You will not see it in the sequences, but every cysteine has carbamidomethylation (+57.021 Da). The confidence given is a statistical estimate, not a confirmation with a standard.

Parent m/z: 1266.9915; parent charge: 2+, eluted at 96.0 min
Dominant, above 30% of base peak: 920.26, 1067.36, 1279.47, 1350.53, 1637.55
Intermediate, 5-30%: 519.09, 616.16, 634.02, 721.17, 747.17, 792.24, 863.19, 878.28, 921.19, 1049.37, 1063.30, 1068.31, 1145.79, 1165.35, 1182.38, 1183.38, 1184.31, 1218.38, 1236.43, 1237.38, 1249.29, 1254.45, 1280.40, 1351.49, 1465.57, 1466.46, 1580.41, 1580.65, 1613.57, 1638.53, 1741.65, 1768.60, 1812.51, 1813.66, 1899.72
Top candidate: ELFDEMMGDDAPDFGAASDGDGDR, 99%
Precursor mass error: -0.3 ppm; Explained intensity: 94%; Backbone bonds with an ion: 14 of 23; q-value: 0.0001; Observed mass: 2531.968 Da; Order not fixed by the main ion series: E1-L2, F3-M6, S18-D19, G20-R24
Assigned peaks: y5 at 519.09, y7 +SD at 721.17, y8 +A at 792.24, y9 +A at 863.19, y10 +G at 920.26, y11 +F at 1067.36, y12 +D at 1182.38, y13 +P at 1279.47, y14 +A at 1350.53, y15 +D at 1465.57, y16 +D at 1580.65, y17 +G at 1637.55, y18 +M at 1768.60, y22^2 at 1145.79, b9 at 1068.31, b10 +D at 1183.38, b11 +A at 1254.45, b12 +P at 1351.49, b14 +DF at 1613.57, b16 +GA at 1741.65, b17 +A at 1812.51, y11-H2O at 1049.37, y21-H2O^2 at 1063.30, b6-H2O at 747.17, b7-H2O at 878.28, b11-H2O at 1236.43, b5-H2O or y6-H2O at 616.16, y6 or b5 at 634.02, b10-H2O or y12-NH3 at 1165.35, y19 or b18 at 1899.72, y10 isotope at 921.19, b10 isotope at 1184.31, y13 isotope at 1280.40, y17 isotope at 1638.53, b17 isotope at 1813.66

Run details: The material is from Rhizobium cf. leguminosarum. The sample: material: whole cell lysate; treatment: sulfoquinovose. The sample was digested using trypsin. Peptides were fragmented with CID and the spectra were recorded on LTQ Orbitrap Elite. MS2 resolution: low (0.5 m/z tolerance).